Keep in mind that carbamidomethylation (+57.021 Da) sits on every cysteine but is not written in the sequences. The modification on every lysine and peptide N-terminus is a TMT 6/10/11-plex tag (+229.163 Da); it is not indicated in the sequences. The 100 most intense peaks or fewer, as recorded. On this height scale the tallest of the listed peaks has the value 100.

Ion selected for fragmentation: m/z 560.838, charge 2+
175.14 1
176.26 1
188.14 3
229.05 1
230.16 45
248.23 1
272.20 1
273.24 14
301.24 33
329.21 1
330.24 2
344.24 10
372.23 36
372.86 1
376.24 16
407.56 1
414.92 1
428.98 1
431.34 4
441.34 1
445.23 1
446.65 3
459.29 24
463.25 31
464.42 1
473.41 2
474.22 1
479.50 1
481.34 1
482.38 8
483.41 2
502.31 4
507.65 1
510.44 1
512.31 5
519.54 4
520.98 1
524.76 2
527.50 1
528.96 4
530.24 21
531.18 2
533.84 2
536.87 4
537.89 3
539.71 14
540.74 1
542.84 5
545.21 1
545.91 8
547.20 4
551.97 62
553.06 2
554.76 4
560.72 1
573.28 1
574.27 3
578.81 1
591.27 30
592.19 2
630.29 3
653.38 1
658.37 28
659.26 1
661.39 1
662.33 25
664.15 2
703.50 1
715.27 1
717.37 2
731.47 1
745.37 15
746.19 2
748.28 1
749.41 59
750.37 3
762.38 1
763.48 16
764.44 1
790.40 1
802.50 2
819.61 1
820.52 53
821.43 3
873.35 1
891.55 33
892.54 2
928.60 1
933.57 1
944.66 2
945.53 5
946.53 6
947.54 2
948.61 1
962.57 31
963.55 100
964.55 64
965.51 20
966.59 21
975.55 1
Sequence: AASAQSK
Chance of being right: 0.99
Other possibilities: n/a
Formula: C42[13C]8H87N11[15N]2O15
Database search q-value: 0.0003
Measured neutral mass: 1119.661 Da
Residues the ladder does not order: none
Fragment matches: 376.24 is y1 | 463.25 is y2 | 591.27 is y3 | 662.33 is y4 | 749.41 is y5 | 820.52 is y6 | 301.24 is b1 | 372.23 is b2 | 459.29 is b3 | 530.24 is b4 | 658.37 is b5 | 745.37 is b6 | 574.27 is y3-NH3 | 802.50 is y6-H2O | 512.31 is b4-H2O | 273.24 is a1 | 344.24 is a2 | 431.34 is a3 | 502.31 is a4 | 551.97 is precursor-H2O(2+) | 464.42 is y2 M+1 | 531.18 is b4 M+1 | 592.19 is y3 M+1 | 659.26 is b5 M+1 | 746.19 is b6 M+1 | 750.37 is y5 M+1 | 821.43 is y6 M+1

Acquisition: Origin (species): Rattus norvegicus. Experimental condition: strain: Han Wistar (RjHan:WI); time: 12 weeks on diet; diet: CDAA and CSAA animals mixed in one TMT plex. Proteolytic enzyme: trypsin. These are CID spectra acquired on Orbitrap Fusion Lumos. Fragment m/z values are accurate only to about 0.5.